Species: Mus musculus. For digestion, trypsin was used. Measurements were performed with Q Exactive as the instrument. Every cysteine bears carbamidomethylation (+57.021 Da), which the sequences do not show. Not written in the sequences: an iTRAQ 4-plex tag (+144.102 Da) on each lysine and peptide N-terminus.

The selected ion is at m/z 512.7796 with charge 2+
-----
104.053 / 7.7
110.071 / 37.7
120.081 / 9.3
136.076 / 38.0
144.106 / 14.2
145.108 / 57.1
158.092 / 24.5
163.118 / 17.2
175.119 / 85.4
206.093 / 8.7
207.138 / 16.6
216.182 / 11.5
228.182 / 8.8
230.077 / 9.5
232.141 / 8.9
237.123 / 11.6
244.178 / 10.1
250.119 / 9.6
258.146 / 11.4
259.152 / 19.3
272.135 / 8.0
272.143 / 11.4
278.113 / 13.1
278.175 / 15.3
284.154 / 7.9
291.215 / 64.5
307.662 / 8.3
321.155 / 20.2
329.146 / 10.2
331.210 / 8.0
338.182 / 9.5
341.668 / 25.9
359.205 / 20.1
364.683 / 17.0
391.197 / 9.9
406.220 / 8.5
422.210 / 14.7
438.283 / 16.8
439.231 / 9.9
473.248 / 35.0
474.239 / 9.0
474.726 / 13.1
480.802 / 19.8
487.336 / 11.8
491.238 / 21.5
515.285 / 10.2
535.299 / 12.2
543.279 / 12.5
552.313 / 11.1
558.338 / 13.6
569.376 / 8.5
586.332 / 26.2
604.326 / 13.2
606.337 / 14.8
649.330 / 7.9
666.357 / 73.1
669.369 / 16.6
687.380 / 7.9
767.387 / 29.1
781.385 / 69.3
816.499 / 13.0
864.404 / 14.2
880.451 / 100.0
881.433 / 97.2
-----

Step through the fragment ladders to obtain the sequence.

The uncharged mass of the precursor at m/z 512.7796 (2+) is 1023.545 Da.

y series, reading in from the C-terminus, initial value water plus a proton (19.018):
y1 175.119: +156.101 = R
y2 338.182: +163.063 = Y
y3 439.231: +101.049 = T
y4 552.313: +113.082 = L/I
y5 666.357: +114.044 = N
y6 781.385: +115.028 = D
The last y ion falls 243.17 short of MH+, which corresponds to V with the terminal +144.10

The b series is read from the N-terminus and starts from a proton (1.007):
b1 244.178: +243.171 = V with the terminal +144.10
b2 359.205: +115.027 = D
b3 473.248: +114.043 = N
b4 586.332: +113.084 = L/I
b5 687.380: +101.048 = T
The whole peptide (MH+ - H2O) lies 319.16 above the last b ion, matching a mass that would fit R + Y

Calculated mass 1023.547 Da; matched peptide VDNLTYR. Caveat: nothing in these steps tells L from I.

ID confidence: near certain, 99%
Peak identities: 136.076: imm. Y, 145.108: intact tag, 158.092: y1-NH3, 175.119: y1, 216.182: a1, 244.178: b1, 321.155: y2-NH3, 331.210: a2, 338.182: y2, 359.205: b2, 391.197: y6 2+, 439.231: y3, 473.248: b3, 552.313: y4, 558.338: a4, 586.332: b4, 649.330: y5-NH3, 666.357: y5, 669.369: b5-H2O, 687.380: b5, 781.385: y6